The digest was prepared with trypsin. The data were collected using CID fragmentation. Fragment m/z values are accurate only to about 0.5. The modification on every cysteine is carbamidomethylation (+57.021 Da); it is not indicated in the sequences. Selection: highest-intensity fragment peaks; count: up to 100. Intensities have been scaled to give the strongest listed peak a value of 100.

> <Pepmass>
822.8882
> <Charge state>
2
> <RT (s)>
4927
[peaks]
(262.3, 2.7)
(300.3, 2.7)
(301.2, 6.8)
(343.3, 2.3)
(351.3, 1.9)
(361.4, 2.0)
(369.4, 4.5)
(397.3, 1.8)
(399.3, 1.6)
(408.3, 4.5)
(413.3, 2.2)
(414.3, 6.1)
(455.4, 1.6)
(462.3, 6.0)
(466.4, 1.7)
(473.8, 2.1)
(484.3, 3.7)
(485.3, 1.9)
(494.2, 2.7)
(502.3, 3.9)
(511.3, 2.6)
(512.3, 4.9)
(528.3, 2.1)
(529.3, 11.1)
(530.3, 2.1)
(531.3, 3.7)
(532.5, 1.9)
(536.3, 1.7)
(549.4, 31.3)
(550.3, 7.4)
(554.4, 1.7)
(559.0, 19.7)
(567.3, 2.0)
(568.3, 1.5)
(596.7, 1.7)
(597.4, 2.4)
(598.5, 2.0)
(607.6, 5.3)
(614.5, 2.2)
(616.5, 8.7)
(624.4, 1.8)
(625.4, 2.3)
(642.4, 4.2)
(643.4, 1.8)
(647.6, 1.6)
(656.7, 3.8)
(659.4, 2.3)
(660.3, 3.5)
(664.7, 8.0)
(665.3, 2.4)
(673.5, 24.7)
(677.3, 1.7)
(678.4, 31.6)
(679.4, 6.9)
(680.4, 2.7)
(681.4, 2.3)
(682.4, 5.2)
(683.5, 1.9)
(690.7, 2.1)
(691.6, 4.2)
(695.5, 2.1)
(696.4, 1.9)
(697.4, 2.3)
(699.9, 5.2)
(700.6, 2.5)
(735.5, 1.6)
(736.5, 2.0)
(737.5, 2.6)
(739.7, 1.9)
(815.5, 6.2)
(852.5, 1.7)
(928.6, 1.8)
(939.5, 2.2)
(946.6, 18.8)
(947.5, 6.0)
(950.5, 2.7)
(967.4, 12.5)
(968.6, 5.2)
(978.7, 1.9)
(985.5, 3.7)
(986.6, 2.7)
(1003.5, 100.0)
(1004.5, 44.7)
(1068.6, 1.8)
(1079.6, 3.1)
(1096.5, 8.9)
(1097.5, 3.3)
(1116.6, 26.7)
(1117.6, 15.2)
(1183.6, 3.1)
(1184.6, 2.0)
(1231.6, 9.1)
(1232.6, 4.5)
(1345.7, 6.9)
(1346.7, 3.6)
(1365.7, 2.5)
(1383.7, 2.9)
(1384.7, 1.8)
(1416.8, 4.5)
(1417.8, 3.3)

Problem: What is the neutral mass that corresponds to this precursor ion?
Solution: 1643.762 Da, where the mass equals 2 times (m/z − 1.00728).

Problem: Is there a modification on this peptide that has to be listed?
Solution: No, none.

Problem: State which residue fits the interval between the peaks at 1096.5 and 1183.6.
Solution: Delta = 87.1; match: serine (S) (residue mass 87.0).

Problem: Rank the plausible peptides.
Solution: DIANDIGMHESTVSR 0.99

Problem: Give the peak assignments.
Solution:
* 262.3 = y2+
* 300.3 = b3+
* 343.3 = y3-H2O+
* 408.3 = y7++
* 414.3 = b4+
* 462.3 = y4+
* 502.3 = y9++
* 511.3 = b5-H2O+
* 512.3 = b5-NH3+
* 529.3 = b5+
* 530.3 = b5+ iso1
* 531.3 = y5-H2O+
* 549.4 = y5+
* 550.3 = y5+ iso1
* 559.0 = y10++
* 614.5 = a6+
* 616.5 = y11++
* 625.4 = b6-NH3+
* 642.4 = b6+
* 643.4 = b6+ iso1
* 660.3 = y6-H2O+
* 673.5 = y12++
* 678.4 = y6+
* 679.4 = y6+ iso1
* 682.4 = b7-NH3+
* 683.5 = b7-NH3+ iso1
* 815.5 = y7+
* 939.5 = a9+
* 946.6 = y8+
* 947.5 = y8+ iso1
* 950.5 = b9-NH3+
* 967.4 = b9+
* 968.6 = b9+ iso1
* 985.5 = y9-H2O+
* 1003.5 = y9+
* 1004.5 = y9+ iso1
* 1079.6 = b10-NH3+
* 1096.5 = b10+
* 1097.5 = b10+ iso1
* 1116.6 = y10+
* 1117.6 = y10+ iso1
* 1183.6 = b11+
* 1184.6 = b11+ iso1
* 1231.6 = y11+
* 1232.6 = y11+ iso1
* 1345.7 = y12+
* 1346.7 = y12+ iso1
* 1365.7 = b13-H2O+
* 1383.7 = b13+
* 1384.7 = b13+ iso1
* 1416.8 = y13+
* 1417.8 = y13+ iso1

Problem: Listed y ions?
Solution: y2, y4, y5, y6, y7, y8, y9, y10, y11, y12 and y13.

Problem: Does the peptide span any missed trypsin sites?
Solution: Zero missed sites.

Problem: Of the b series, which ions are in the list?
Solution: b3, b4, b5, b6, b9, b10, b11 and b13.